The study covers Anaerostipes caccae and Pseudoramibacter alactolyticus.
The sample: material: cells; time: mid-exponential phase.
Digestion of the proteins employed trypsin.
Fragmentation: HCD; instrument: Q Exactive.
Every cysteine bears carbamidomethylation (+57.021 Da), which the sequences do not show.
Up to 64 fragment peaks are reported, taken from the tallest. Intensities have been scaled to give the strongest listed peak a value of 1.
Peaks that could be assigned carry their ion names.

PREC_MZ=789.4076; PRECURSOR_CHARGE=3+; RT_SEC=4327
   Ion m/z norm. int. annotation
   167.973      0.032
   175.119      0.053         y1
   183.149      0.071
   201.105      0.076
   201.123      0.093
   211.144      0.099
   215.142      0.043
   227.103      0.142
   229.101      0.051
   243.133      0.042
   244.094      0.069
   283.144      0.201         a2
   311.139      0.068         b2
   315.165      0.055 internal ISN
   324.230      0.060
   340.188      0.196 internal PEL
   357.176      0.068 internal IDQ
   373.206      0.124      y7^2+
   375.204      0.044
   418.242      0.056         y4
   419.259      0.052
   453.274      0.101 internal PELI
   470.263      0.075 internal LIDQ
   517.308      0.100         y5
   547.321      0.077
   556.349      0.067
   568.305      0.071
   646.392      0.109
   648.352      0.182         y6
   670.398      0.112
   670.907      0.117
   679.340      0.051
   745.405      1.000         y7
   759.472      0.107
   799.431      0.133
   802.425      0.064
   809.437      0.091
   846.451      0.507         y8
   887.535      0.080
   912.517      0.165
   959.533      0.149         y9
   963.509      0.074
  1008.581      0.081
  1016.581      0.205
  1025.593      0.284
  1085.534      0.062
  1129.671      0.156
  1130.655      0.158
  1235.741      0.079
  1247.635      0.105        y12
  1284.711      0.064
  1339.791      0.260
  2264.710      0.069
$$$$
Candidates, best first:
1. YFPELIDQISNSLTPMVATAR (99%)
Mods: none; Chemical formula: C106H168N26O33S; Calculated mass: 2365.1988 Da; Precursor error: +0.9 ppm; Share of listed intensity explained: 46%; Backbone bonds with an ion: 9 of 20; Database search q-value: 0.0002; Precursor neutral mass: 2365.201 Da